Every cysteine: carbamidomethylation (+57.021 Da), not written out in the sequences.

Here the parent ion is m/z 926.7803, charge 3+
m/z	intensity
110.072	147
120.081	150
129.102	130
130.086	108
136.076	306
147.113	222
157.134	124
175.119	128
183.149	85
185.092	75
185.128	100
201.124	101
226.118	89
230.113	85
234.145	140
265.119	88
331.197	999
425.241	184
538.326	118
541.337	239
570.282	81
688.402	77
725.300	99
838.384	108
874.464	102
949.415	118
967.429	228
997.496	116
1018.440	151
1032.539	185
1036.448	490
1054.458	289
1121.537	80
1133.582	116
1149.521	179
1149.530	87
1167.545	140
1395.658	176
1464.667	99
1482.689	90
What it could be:
  EYSHAHLESILDSYTGTGEFPIPSK	99%
Mods: none | Calculated monoisotopic mass: 2777.3184 Da | Error: +0.2 ppm | Cleavages seen: 15 of 24 | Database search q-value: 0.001 | From protein: Probable tyrosyl-DNA phosphodiesterase (LOC118278643, A0A9R0E6B4) | Location: 41-65 | Stretches of unproven order: E1-H6, L11-D12, G16-T17, G18-E19, P21-I22
Fragment assignments:
mz,ion
147.11,y1 +K
234.15,y2 +S
331.20,y3 +P
541.34,y5 +PI
688.40,y6 +F
874.46,y8 +GE
1032.54,y10 +GT
1133.58,y11 +T
725.30,b6
838.38,b7 +L
967.43,b8 +E
1054.46,b9 +S
1167.55,b10 +I
1395.66,b12 +LD
1482.69,b13 +S
129.10,y1-H2O
130.09,y1-NH3
949.42,b8-H2O
1036.45,b9-H2O
1149.53,b10-H2O
1464.67,b13-H2O
265.12,a2
185.09,PS internal
201.12,SI internal
110.07,immonium H
120.08,immonium F
136.08,immonium Y

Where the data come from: Species in the dataset: Spodoptera frugiperda and Trichoplusia ni. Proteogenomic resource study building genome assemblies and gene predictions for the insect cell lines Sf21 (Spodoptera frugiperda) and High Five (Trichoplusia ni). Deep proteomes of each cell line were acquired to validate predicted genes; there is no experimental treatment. The sample: strain: Sf21; material: cells; extract: tryptic peptides, high pH reversed-phase prefractionated; method: MaxQuant Andromeda peak list, HCD FTMS. Peptides were produced with trypsin as the protease. The software merged each recognised isotope cluster into one peak at charge 1.